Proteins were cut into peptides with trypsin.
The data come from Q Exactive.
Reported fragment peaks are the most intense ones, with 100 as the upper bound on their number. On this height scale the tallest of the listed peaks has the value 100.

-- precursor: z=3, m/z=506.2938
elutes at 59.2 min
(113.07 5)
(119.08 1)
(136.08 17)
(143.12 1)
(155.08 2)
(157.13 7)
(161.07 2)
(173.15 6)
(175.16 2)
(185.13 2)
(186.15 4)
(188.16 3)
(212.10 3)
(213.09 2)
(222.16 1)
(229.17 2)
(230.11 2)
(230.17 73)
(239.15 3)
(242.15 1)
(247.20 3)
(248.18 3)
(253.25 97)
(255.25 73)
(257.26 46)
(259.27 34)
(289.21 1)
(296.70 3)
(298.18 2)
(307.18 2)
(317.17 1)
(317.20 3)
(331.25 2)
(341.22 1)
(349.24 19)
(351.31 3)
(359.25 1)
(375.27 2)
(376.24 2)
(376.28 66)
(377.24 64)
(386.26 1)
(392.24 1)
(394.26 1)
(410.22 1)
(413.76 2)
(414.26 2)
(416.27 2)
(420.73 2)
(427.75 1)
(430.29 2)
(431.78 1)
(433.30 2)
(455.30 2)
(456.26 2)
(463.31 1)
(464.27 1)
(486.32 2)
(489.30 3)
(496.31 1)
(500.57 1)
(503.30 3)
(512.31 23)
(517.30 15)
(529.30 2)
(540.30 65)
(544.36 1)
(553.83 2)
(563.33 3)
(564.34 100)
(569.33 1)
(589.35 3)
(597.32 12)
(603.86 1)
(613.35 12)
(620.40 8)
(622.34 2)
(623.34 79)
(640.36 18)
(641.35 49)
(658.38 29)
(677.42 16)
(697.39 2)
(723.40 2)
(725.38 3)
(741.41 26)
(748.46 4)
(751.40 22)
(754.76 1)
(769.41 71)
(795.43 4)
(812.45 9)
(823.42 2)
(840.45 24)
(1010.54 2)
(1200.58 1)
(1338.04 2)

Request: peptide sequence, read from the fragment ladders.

The 3+ precursor at m/z 506.2938 corresponds to a neutral mass of 1515.860 Da.

Reading the y ions from the C-terminus, with water plus a proton (19.018) as the start:
y1 376.28: +357.26 = K(+229.16)
y3 564.34: +188.06 = maybe G + M, or S + T; order not shown
y4 677.42: +113.08 = L/I
y5 748.46: +71.04 = A
Remainder from the last y ion to MH+: 768.41 = an unassigned stretch

Starting from a proton (1.007), the b series reads from the N-terminus:
b1 377.24: +376.23 = F with the terminal +229.16
b2 540.30: +163.06 = Y
b3 641.35: +101.05 = T
b4 769.41: +128.06 = Q
b5 840.45: +71.04 = A

Combined: (tmt)-FYTQAL[188.06]K(tmt). These steps give only the mass of each gap. L = Leu or Ile.

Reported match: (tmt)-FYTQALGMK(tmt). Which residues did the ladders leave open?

- GM: calculated 188.062, observed 188.06
Its calculated mass is 1515.853 Da, and the precursor gives 1515.860.

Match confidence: 99%
Marked peaks: immonium Y at 136.08, int AL-CO at 157.13, int AL at 185.13, int TQ-H2O at 212.10, int TQ at 230.11, cleaved tag at 230.17, int ALG at 242.15, a1 at 349.24, y1-NH3 at 359.25, y1 at 376.28, b1 at 377.24, y2-H2O at 489.30, a2 at 512.31, b2 at 540.30, y3 at 564.34, a3 at 613.35, b3-H2O at 623.34, b3 at 641.35, y4 at 677.42, a4 at 741.41, y5 at 748.46, b4-H2O at 751.40, b4 at 769.41, a5 at 812.45, b5-NH3 at 823.42, b5 at 840.45